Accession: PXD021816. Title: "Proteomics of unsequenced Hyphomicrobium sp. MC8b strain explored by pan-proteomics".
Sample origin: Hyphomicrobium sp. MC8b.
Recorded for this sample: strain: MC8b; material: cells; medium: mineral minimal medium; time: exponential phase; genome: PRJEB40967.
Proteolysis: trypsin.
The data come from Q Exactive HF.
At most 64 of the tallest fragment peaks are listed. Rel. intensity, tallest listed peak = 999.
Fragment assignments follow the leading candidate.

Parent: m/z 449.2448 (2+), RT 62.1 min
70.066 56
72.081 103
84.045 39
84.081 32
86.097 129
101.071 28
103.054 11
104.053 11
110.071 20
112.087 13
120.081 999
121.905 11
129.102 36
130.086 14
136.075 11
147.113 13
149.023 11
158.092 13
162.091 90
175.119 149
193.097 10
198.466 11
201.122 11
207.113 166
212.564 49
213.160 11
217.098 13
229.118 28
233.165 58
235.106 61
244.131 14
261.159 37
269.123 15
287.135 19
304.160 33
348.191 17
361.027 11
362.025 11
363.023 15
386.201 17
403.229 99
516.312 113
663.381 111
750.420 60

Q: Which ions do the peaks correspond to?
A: y1+ +R 175.119, y2+ +E 304.160, y3+ +V 403.229, y4+ +L 516.312, y5+ +F 663.381, y6+ +S 750.420, b2+ +FS 235.106, y1-NH3+ 158.092, y2-NH3+ 287.135, y3-NH3+ 386.201, b2-H2O+ 217.098, a2+ 207.113, int(VE-CO) 201.122, int(LV) 213.160, int(VE) 229.118, int(FL-CO) 233.165, int(FL) 261.159, int(SFL) 348.191, Imm-V 72.081, Imm-E-H2O 84.045, Imm-L/I 86.097, Imm-R-NH3 112.087, Imm-F 120.081

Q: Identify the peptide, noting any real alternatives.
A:
#1 FSFLVER (99%)